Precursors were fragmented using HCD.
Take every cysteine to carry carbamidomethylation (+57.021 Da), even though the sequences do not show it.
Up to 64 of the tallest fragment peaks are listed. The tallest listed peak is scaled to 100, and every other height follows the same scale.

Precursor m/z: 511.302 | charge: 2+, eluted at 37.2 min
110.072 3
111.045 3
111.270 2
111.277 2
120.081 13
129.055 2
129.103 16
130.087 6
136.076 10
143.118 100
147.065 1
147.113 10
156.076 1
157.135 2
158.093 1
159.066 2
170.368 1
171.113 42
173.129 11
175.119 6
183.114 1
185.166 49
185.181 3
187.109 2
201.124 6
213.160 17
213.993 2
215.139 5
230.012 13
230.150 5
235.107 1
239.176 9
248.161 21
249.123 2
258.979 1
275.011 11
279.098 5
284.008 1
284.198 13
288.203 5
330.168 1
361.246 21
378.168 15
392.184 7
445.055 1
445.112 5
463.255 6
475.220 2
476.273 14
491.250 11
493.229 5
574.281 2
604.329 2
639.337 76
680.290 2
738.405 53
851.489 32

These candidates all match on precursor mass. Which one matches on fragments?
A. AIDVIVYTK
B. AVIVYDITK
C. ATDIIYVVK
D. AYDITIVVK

AVIVYDITK, labeled B. b and y ions matched: 2 for A, 9 for B, 1 for C and 2 for D.

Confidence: firm
Assignments: {"y1-H2O": 129.103, "y1-NH3": 130.087, "Imm-Y": 136.076, "a2": 143.118, "y1": 147.113, "b2": 171.113, "int. VI-CO": 185.166, "int. VI": 213.160, "int. IT": 215.139, "y2-H2O": 230.150, "y2": 248.161, "int. YD": 279.098, "b3": 284.198, "int. DIT": 330.168, "y3": 361.246, "int. VYD": 378.168, "int. YDI": 392.184, "y4": 476.273, "int. IVYD": 491.250, "int. YDIT": 493.229, "y5": 639.337, "y6": 738.405, "y7": 851.489}